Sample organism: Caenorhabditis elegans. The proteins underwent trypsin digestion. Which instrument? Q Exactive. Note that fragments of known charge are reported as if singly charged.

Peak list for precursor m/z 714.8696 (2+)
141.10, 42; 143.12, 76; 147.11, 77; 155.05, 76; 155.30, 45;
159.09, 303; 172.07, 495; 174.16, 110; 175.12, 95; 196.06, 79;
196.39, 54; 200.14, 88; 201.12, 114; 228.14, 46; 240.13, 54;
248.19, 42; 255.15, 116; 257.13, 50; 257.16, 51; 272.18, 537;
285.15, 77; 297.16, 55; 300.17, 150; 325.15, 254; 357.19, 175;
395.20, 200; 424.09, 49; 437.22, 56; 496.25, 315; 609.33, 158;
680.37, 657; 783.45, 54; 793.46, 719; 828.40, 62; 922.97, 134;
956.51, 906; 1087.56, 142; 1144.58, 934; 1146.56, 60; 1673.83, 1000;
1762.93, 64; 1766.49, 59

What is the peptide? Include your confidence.
* GNLGMYLALTGYR (prob. 99%)

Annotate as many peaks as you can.
155.05 (b2-NH3), 172.07 (b2), 175.12 (y1), 228.14 (int. NL), 257.16 (a3), 285.15 (b3), 325.15 (b4-NH3), 395.20 (y3), 496.25 (y4), 609.33 (y5), 680.37 (y6), 793.46 (y7), 956.51 (y8), 1087.56 (y9), 1144.58 (y10)

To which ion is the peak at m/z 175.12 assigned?
The ion observed at m/z 175.12 is y1. It represents the last residue (R), charge 1+.

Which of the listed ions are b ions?
b2 and b3.

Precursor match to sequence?
The deviation from the calculated m/z of 714.8688 is +1.1 ppm.